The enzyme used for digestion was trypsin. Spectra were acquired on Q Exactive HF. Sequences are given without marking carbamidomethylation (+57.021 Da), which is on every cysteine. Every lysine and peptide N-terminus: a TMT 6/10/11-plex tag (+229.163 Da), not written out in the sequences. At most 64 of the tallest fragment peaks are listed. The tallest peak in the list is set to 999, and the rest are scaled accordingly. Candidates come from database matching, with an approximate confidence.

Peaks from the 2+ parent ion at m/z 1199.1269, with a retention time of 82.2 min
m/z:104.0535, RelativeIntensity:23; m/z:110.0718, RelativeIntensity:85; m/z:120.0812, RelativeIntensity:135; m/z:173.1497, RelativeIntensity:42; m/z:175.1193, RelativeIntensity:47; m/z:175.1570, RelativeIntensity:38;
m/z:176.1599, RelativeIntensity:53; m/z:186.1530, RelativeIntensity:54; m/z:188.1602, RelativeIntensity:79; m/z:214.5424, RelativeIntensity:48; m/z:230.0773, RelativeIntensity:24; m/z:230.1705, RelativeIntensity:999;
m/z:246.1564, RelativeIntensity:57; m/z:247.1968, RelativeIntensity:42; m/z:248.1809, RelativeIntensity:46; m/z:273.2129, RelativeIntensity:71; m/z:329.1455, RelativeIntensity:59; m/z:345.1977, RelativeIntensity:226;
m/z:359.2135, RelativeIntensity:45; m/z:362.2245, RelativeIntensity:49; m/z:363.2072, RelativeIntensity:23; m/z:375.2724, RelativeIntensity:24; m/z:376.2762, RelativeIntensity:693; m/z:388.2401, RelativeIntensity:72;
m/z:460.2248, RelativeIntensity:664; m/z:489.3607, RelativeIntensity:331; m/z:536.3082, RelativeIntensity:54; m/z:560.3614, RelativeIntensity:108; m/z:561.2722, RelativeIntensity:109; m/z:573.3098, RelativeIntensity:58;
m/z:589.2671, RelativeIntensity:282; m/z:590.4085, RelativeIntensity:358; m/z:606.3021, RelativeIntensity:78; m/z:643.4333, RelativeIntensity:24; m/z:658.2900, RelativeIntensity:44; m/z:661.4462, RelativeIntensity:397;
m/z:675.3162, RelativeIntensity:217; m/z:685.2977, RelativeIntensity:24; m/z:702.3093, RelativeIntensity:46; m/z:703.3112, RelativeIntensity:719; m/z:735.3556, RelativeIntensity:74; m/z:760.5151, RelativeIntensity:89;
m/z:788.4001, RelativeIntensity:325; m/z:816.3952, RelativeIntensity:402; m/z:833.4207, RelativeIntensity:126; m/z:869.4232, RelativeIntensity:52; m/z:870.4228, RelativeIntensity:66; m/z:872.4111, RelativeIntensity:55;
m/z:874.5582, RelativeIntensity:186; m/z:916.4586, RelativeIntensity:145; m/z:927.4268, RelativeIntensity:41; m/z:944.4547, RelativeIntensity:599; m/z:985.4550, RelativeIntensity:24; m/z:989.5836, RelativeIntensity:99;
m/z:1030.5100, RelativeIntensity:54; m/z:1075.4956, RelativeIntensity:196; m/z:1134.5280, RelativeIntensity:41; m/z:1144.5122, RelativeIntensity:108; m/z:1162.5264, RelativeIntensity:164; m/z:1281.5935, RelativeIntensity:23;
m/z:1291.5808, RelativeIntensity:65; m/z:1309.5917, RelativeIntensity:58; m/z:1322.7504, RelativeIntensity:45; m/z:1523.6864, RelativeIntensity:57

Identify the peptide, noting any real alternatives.
1. DDENLQMSFVDNVATLK	99%

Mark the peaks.
230.1705 is whole tag | 703.3112 is b4+ | 376.2762 is y1+ | 460.2248 is b2+ | 944.4547 is b6+ | 816.3952 is b5+ | 661.4462 is y4+ | 590.4085 is y3+ | 489.3607 is y2+ | 788.4001 is a5+ | 589.2671 is b3+ | 345.1977 is b1+ | 675.3162 is a4+ | 1075.4956 is b7+ | 874.5582 is y6+ | 1162.5264 is b8+ | 916.4586 is a6+ | 120.0812 is Imm-F | 561.2722 is a3+ | 1144.5122 is b8-H2O+ | 989.5836 is y7+ | 760.5151 is y5+ | 1291.5808 is b9-H2O+ | 329.1455 is int(VDN) | 1309.5917 is b9+ | 1523.6864 is b11+ | 1322.7504 is y10+ | 1134.5280 is a8+ | 927.4268 is b6-NH3+ | 230.0773 is int(DN) | 643.4333 is y4-H2O+ | 685.2977 is b4-H2O+ | 1281.5935 is a9+ | 104.0535 is Imm-M

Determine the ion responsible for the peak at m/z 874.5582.
The annotation at m/z 874.5582 is y6+, which stands for the last 6 residues (NVATLK), charge 1+.

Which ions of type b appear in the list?
b1, b2, b3, b4, b5, b6, b7, b8, b9 and b11.

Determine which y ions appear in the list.
y1, y2, y3, y4, y5, y6, y7 and y10.

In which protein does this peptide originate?
Titin (Ttn, A2ASS6), residues 7105 to 7121.